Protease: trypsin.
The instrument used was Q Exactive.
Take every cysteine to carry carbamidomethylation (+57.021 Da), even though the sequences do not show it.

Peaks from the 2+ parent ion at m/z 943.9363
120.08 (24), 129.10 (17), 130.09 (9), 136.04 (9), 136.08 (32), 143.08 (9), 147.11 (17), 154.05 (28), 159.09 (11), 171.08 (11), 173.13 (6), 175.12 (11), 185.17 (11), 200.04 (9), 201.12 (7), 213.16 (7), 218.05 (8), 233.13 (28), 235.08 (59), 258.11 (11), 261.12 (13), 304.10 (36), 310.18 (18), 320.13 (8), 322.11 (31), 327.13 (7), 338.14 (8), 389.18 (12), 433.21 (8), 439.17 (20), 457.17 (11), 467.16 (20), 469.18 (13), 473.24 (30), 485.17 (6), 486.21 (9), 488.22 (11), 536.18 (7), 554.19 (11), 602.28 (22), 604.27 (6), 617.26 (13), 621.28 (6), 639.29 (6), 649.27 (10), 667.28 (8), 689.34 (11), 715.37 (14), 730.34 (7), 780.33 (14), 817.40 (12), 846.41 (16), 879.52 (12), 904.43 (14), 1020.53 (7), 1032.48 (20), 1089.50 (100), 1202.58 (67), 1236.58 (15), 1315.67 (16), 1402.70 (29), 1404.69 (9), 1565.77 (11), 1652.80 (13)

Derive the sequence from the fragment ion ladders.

The neutral mass of the precursor (m/z 943.9363, 2+) is 1885.858 Da.

The y ladder begins at 19.018 (water plus a proton) and is read from the C-terminus:
y1 147.11: +128.09 = K
y2 310.18: +163.07 = Y
y3 473.24: +163.06 = Y
y4 602.28: +129.04 = E
y5 715.37: +113.09 = L/I
y6 846.41: +131.04 = M
y? 1032.48: +186.07 = tentatively W, or A + D, or E + G, order unknown
y? 1089.50: +57.02 = G
y? 1202.58: +113.08 = L/I
y? 1315.67: +113.09 = L/I
y? 1402.70: +87.03 = S
y? 1565.77: +163.07 = Y
y? 1652.80: +87.03 = S
Delta mass, final y ion to intact peptide (MH+): 234.07 = tentatively M(+15.99) + S, order unknown

b ions in order from the N-terminus, measured from a proton (1.007):
b2 235.08: +234.07 = tentatively M(+15.99) + S, order unknown
b3 322.11: +87.03 = S
b4 485.17: +163.06 = Y

Putting the steps together: {234.07}SYSLLG{186.07}MLEYYK. This is not a full sequence. L = Leu or Ile.

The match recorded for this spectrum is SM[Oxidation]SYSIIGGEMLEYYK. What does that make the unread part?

234.07 Da is SM[Oxidation], whose residues add up to 234.067.
186.07 Da is GE, whose residues add up to 186.064.
Peptide mass: 1885.848 Da (calculated).

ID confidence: 0.99
Fragment annotation: 129.10: y1-H2O; 130.09: y1-NH3; 136.08: Y immonium; 147.11: y1; 171.08: b2-CH4SO; 173.13: int. SI-CO; 201.12: int. SI; 235.08: b2; 258.11: b3-CH4SO; 304.10: b3-H2O; 310.18: y2; 320.13: int. SYS-H2O; 322.11: b3; 338.14: int. SYS; 457.17: a4; 467.16: b4-H2O; 473.24: y3; 485.17: b4; 554.19: b5-H2O; 602.28: y4; 667.28: b6-H2O; 715.37: y5; 846.41: y6; 1032.48: y8; 1089.50: y9; 1202.58: y10; 1315.67: y11; 1402.70: y12; 1565.77: y13; 1652.80: y14